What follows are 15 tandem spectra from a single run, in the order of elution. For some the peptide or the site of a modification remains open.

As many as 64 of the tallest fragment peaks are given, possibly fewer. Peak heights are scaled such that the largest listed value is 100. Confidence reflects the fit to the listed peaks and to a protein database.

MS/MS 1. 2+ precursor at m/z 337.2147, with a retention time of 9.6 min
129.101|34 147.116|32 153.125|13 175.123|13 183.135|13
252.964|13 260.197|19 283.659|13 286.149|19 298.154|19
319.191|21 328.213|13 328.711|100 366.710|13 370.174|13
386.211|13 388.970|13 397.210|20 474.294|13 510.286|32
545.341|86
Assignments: none made
Best hit: unassigned

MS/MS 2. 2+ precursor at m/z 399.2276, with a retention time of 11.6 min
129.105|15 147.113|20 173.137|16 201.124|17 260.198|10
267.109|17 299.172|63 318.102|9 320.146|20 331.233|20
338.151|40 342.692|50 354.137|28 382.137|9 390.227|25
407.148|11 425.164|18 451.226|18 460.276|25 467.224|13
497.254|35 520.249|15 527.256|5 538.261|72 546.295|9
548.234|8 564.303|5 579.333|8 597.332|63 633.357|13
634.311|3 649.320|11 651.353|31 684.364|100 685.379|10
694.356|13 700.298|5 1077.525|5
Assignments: y6 at 684.364; b5 at 538.261; y5²⁺ at 299.172; y5 at 597.332; y6²⁺ at 342.692; b6 at 651.353; precursor-H2O²⁺ at 390.227; y4 at 460.276; y3 at 331.233; y1 at 147.113; HEAL internal at 451.226; b2 at 201.124; HE internal at 267.109; b5-H2O at 520.249; b4 at 467.224; y2 at 260.198; y5-H2O at 579.333
Best hit: LSHEALK - 95%
Intensity explained: 67%
Bonds covered: 6 of 6

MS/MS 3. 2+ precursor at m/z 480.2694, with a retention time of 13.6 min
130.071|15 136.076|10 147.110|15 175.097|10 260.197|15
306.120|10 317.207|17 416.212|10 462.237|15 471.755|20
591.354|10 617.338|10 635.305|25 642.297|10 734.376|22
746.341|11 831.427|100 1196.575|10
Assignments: y7 at 831.427; y5 at 635.305; y6 at 734.376; precursor-NH3²⁺ at 471.755; Y immonium at 136.076; b5 at 617.338
Best hit: KPVEYAPR - 85%
Intensity explained: 56%
Bonds covered: 4 of 7

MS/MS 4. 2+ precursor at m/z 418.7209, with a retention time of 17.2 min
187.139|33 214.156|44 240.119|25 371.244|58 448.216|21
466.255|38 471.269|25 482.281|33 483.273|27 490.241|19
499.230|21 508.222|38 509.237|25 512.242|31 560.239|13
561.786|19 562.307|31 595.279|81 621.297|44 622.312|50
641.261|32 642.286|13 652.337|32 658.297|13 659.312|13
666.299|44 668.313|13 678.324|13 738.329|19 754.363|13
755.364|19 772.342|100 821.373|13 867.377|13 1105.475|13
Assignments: none made
Best hit: no peptide assigned

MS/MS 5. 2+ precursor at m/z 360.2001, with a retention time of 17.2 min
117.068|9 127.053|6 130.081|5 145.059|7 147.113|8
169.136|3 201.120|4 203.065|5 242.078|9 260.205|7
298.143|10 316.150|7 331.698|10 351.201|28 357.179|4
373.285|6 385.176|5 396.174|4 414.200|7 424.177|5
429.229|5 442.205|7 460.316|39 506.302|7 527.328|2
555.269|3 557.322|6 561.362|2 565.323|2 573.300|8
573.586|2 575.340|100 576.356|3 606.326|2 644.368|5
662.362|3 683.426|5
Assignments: y5 at 575.340; y4 at 460.316; precursor-H2O²⁺ at 351.201; b3-H2O at 242.078; y1 at 147.113; DSL internal at 316.150; b2 at 145.059; y5-H2O at 557.322; y3 at 373.285; SD internal at 203.065; y6-H2O at 644.368; b6-H2O at 555.269; y6 at 662.362
Best hit: GSDSLIK - 75%

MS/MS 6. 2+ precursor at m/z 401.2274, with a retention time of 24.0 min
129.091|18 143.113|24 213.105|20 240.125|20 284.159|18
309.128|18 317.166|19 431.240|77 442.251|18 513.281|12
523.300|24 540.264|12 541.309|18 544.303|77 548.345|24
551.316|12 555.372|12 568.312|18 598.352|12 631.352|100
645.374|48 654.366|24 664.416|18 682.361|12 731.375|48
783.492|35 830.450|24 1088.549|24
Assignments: none made
Best hit: no peptide assigned

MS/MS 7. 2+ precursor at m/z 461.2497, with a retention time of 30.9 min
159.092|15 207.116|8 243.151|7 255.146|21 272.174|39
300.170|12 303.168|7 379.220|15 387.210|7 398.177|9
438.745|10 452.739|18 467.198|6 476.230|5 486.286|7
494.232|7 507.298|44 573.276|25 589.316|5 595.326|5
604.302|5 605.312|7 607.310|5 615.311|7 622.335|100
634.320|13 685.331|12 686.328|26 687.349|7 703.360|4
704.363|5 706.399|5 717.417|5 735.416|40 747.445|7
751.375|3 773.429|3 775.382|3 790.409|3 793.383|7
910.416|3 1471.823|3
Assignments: y5 at 622.335; y4 at 507.298; y6 at 735.416; a2 at 272.174; precursor-NH3²⁺ at 452.739; W immonium at 159.092; b2 at 300.170; a3 at 387.210; y5-NH3 at 605.312; y6-H2O at 717.417; b6 at 775.382
Best hit: WLDGFRK - 70%

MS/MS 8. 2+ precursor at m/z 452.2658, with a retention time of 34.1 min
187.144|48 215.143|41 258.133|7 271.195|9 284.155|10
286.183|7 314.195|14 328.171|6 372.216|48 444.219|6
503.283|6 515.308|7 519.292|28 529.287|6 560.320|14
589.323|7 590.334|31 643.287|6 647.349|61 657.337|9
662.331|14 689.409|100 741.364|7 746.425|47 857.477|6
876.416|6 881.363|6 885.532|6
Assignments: y6 at 689.409; a2 at 187.144; b2 at 215.143; y5 at 590.334; y4 at 519.292
Best hit: TLVAFPQK - 50%

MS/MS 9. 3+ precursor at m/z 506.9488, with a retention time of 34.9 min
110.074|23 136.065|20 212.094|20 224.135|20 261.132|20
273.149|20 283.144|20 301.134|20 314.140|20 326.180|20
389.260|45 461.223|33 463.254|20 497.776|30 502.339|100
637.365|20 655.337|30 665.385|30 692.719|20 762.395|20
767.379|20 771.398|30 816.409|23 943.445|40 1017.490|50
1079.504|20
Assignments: none made
Best hit: none found

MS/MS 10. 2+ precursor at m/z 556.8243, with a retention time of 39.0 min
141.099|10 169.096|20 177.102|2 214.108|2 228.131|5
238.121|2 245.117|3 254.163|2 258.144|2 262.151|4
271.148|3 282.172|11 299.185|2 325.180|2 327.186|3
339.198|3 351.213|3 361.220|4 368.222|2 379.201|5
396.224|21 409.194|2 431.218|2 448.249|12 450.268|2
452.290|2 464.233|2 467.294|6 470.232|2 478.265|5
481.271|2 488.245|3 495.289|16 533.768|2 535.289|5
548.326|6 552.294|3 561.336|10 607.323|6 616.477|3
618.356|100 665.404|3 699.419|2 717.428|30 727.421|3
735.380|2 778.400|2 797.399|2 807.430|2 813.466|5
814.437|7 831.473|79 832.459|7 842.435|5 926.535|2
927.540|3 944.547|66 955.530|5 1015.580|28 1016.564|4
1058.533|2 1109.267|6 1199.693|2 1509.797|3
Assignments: none made
Best hit: no reliable match

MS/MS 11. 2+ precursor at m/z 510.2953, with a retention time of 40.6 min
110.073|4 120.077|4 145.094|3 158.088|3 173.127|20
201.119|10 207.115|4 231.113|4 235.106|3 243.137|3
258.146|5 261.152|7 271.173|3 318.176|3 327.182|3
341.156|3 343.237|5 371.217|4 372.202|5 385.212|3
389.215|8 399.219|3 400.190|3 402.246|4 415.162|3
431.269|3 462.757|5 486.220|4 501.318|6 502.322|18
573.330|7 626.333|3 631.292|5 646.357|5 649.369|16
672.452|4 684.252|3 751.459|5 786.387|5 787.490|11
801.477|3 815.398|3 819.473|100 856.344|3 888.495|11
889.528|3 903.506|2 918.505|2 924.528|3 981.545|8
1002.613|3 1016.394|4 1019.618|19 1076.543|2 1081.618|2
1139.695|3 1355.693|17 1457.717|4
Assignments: y8 at 819.473; a2 at 173.127; y6 at 649.369; y4 at 389.215; y3 at 261.152; b3 at 258.146; y5-NH3²⁺ at 243.137; GLFL internal at 431.269
Best hit: TVGLFLQGGK - 75%

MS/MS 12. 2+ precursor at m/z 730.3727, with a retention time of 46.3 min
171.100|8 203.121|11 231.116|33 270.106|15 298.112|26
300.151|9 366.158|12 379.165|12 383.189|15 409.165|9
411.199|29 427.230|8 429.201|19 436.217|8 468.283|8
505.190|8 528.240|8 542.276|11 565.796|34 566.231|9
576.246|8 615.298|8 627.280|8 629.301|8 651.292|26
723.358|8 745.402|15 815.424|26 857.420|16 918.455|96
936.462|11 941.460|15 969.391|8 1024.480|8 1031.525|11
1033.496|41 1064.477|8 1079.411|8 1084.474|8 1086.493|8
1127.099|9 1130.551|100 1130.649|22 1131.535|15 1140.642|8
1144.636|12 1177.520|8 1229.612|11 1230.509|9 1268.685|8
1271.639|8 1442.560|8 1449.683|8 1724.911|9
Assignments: y10 at 1130.551; y9 at 1033.496; b2 at 231.116; y7 at 815.424; y11 at 1229.612; a2 at 203.121; b6-H2O at 627.280; b4 at 427.230
Best hit: MVVPSMANQVIDR - 70%

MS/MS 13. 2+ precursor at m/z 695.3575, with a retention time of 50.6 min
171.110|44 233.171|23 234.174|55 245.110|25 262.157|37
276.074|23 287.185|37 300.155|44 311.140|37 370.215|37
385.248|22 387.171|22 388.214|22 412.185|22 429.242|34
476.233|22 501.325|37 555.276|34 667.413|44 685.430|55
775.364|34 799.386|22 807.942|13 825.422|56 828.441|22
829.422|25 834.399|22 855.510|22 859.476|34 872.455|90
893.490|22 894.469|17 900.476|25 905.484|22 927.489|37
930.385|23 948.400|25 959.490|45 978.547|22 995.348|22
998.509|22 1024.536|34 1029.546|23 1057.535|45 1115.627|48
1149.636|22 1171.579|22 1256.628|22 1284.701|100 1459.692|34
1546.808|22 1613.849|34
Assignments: none made
Best hit: not identified

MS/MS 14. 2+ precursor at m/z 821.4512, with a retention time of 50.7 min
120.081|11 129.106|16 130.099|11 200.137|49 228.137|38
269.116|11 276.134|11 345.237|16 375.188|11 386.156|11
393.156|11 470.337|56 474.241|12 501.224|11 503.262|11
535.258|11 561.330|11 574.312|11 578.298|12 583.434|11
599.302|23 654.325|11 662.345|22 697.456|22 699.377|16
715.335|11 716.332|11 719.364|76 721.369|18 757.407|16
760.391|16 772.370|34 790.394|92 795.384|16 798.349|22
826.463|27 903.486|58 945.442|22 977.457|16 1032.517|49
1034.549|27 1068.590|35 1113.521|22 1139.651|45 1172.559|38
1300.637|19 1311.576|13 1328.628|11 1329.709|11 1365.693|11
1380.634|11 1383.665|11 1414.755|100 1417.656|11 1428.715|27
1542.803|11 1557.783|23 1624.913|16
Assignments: none made
Best hit: none found

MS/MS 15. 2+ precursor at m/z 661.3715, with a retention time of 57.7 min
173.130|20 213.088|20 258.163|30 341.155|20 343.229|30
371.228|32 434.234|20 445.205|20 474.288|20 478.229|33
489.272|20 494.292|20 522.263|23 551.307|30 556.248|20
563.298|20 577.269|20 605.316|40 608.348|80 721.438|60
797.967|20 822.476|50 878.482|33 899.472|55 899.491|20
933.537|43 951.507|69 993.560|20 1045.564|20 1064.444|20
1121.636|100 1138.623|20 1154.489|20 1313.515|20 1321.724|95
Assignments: none made
Best hit: no peptide assigned

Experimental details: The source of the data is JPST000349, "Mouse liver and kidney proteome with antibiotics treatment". The sample derives from Mus musculus. Enzyme used for proteolysis: trypsin. Spectrometer: TripleTOF 5600.